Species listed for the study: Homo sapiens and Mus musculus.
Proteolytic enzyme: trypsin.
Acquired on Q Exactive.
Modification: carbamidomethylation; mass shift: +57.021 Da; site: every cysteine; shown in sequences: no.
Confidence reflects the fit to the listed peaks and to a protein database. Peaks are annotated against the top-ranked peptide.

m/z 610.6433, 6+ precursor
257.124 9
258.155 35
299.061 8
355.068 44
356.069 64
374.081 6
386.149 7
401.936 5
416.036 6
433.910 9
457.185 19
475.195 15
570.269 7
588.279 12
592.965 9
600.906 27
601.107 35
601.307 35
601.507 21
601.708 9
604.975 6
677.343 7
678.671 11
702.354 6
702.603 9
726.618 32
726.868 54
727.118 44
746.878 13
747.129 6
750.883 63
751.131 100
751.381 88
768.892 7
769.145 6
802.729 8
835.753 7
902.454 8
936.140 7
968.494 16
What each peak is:
y(4)^2+	258.155
y(14)^3+	592.965
y(16)^3+	678.671
y(19)^3+	802.729
y(20)^3+	835.753
y(22)^3+	902.454
y(23)^3+	936.140
y(24)^3+	968.494
b(6)	475.195
b(7)	588.279
b(5)-18	386.149
b(6)-18	457.185
b(7)-18	570.269
Proposed peptide: SMGGAAIAPPTSLVEKDKELPRDFPYEEDSRPR, 0.90
Formula: C159H252N44O53S; Precursor error: +1.8 ppm; Share of listed intensity explained: 18%; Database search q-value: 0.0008; Residues the ladder does not order: S1-A6, A8-P9, S12-L13, E15-D17, K18-E19, L20-D29, S30-R33